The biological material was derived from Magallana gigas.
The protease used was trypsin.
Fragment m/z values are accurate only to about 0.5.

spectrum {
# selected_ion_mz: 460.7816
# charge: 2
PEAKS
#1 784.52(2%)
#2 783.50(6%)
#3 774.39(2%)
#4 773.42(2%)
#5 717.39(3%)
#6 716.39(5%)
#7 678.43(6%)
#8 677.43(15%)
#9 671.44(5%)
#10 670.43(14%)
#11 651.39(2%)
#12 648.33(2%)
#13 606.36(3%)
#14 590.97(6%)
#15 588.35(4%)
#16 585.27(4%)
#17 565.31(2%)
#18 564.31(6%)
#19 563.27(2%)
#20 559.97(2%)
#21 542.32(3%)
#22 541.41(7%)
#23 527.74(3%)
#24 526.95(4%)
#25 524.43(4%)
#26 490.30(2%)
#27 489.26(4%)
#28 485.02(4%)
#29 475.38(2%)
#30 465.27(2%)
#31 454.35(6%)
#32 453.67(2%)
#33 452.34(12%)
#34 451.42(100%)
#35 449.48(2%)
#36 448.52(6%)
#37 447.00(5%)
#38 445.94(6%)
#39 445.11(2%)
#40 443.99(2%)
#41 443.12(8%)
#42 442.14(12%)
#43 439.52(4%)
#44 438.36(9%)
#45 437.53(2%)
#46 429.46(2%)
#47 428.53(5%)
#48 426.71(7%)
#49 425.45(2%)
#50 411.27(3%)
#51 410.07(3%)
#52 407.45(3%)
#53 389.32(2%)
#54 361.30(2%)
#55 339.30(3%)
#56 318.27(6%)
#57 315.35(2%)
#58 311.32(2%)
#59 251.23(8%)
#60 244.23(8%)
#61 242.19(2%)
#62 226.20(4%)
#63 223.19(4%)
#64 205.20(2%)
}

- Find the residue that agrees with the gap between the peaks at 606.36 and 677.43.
  The residue matching the gap of 71.07 is alanine (A), residue mass 71.04.

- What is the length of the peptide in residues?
  The peptide is 8 residues long.

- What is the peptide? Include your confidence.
  HLEILAPK
Confidence in the match: 99%
Could also be: nothing close

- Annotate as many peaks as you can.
  y2+ +PK (244.23), y5+ +ILA (541.41), y6+ +E (670.43), y7+ +L (783.50), b2+ +HL (251.23), b5+ +EIL (606.36), b6+ +A (677.43), y2-H2O+ (226.20), y5-NH3+ (524.43), b4-H2O+ (475.38), b5-H2O+ (588.35), a2+ (223.19), prec-H2O++ (451.42), y5+ 13C (542.32), y6+ 13C (671.44), b6+ 13C (678.43), y7+ 13C (784.52)

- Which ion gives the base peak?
  That peak, m/z 451.42, is prec-H2O++: the whole peptide after loss of water.